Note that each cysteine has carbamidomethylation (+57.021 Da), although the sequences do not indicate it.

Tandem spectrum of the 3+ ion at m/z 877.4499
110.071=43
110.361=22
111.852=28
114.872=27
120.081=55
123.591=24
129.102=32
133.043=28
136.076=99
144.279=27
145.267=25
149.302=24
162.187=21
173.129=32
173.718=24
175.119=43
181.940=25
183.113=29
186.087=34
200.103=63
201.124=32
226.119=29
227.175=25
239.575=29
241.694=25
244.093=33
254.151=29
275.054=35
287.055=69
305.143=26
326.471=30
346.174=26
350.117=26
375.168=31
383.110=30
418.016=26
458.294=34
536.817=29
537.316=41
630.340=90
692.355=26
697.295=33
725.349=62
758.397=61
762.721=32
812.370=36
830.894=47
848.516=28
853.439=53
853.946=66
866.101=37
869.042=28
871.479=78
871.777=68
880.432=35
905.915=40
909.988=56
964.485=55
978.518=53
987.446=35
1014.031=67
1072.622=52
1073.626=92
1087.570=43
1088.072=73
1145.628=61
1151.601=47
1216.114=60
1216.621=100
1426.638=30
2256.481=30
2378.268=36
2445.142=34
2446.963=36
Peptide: unidentified
Observed mass: 2629.328 Da

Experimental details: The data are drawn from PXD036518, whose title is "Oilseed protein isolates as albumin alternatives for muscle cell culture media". The sample: organism: Brassica napus; material: rapeseed protein isolate; extract: alkaline extraction, acid precipitation, soluble at pH 7.2, ultrafiltration 3 kDa. The peptides come from proteins digested with trypsin. For these measurements the instrument was Orbitrap Exploris 480 and fragmentation was done by HCD.